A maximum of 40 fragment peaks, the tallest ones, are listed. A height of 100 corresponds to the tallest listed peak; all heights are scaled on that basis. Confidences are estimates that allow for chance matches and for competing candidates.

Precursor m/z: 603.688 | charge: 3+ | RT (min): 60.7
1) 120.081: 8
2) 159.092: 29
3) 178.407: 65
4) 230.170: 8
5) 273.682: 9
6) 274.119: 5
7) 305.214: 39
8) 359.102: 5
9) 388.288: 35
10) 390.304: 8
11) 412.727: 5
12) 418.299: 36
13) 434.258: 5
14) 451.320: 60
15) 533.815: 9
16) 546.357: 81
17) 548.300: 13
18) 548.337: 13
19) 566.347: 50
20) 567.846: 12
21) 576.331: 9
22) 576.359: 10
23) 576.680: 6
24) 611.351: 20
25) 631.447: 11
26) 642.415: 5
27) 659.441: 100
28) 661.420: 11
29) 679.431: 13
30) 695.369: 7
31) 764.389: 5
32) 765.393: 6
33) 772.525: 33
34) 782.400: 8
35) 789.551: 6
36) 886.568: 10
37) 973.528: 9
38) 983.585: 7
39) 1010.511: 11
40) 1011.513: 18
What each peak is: 451.320 (y1 +K[+304.2071]), 566.347 (y2 +D), 679.431 (y3 +L), 418.299 (b1 +[+304.2071]-I), 546.357 (b2 +Q), 659.441 (b3 +L), 772.525 (b4 +I), 886.568 (b5 +N), 983.585 (b6 +N[-17.0265]), 548.337 (y2-H2O), 661.420 (y3-H2O), 973.528 (y6-CH4SO), 642.415 (b3-NH3), 390.304 (a1), 631.447 (a3), 359.102 (internal NN[-17.0265]M[+15.9949]), 305.214 (intact tag)
Potential peptides: {"[+304.2071]-IQLINN[-17.0265]M[+15.9949]LDK[+304.2071]": "probable, 85%"}
Modifications: a TMTpro tag on the N-terminus, ammonia loss on N6, oxidation on M7 and a TMTpro tag on K10
Calculated monoisotopic mass: 1808.0363 Da
Explained intensity: 61%
Bond coverage: 9 of 9
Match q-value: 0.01
Protein's organism: Homo sapiens
Residues the ladder does not order: none

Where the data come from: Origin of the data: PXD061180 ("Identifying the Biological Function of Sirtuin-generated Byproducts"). Species: Homo sapiens. Experimental condition: strain: HCT116; material: cell lysate; extract: soluble fraction after 48-58 °C heat gradient; multiplexed treatments: water control, O-acetyl-ADP-ribose, ADP-ribose, nicotinamide, NAD, AMP (1 mM each). The digestion used trypsin. Setup: Orbitrap Fusion Lumos, HCD.